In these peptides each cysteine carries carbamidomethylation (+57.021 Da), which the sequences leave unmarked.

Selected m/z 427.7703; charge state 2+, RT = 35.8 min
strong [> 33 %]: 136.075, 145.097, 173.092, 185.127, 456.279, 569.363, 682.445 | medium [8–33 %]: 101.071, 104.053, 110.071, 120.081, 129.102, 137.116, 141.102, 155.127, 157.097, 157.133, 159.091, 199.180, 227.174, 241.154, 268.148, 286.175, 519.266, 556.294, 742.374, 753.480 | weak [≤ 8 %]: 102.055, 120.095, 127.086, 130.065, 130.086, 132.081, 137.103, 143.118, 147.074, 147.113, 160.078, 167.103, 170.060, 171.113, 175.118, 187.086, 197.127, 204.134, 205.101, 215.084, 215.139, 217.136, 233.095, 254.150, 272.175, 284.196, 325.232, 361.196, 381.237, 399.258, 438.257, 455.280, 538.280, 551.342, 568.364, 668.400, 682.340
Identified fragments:
143.118 → internal-LG-CO
145.097 → a2
171.113 → internal-LG
173.092 → b2
185.127 → y1
197.127 → internal-LT-H2O
199.180 → internal-LL-CO
215.139 → internal-LT
227.174 → internal-LL
284.196 → internal-LLG
286.175 → b3
399.258 → b4
456.279 → b5
569.363 → b6
682.445 → y6
753.480 → y7
Leading candidate: TALLGLTR(+10.01) [almost certain]
Modified residues: a heavy SILAC label on R8; Formula: C31[13C]6H69N7[15N]4O11; Theoretical neutral mass: 853.5261 Da; Precursor mass error: -0.0 ppm; Protein's organism: Homo sapiens; Order not shown by the fragments: none

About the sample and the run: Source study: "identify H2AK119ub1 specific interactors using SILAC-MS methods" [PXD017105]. Species of origin: Homo sapiens. Experimental condition: strain: HEK293T; material: nuclear extract pull-down; extract: mononucleosome pull-down, in-gel digest; bait: H2AK119ub1 mononucleosome and unmodified H2A mononucleosome mixed. enzyme=trypsin. Instrument: Q Exactive; fragmentation: HCD.